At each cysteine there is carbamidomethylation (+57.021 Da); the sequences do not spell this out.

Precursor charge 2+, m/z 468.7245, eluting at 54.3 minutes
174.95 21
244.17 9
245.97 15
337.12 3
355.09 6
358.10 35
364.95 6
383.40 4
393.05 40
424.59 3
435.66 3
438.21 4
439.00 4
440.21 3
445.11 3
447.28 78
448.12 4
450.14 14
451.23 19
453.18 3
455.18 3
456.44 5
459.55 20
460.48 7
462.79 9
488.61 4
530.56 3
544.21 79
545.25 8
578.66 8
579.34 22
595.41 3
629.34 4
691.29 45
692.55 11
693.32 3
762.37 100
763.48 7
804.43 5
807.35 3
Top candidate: [Carbamyl]-MAFWNPK, 0.90
PTMs: carbamylation on the N-terminus
Monoisotopic mass: 935.4324 Da
Mass error: +2.2 ppm
Explained intensity: 64%
Cleavages seen: 5 of 6
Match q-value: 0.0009
Neutral mass: 935.434 Da
Order not shown by the fragments: P6-K7
Labelled peaks: {"y_2": 244.17, "y_3": 358.10, "y_4": 544.21, "y_5": 691.29, "y_6": 762.37, "b_1": 174.95, "b_2": 245.97, "b_3": 393.05, "b_4": 579.34, "precursor-18^2": 459.55, "y_4 M+1": 545.25, "y_6 M+1": 763.48}

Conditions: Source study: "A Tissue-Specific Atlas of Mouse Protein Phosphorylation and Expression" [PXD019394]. Sampled organism(s): Mus musculus. Conditions of this sample: run type: fraction series; material: testis; extract: phosphopeptides, SCX-IMAC enrichment; fraction: 3. The sample was digested using trypsin. The instrument in this experiment was LTQ Orbitrap; ions were fragmented by CID. The fragment scans are low resolution (about ±0.5 m/z).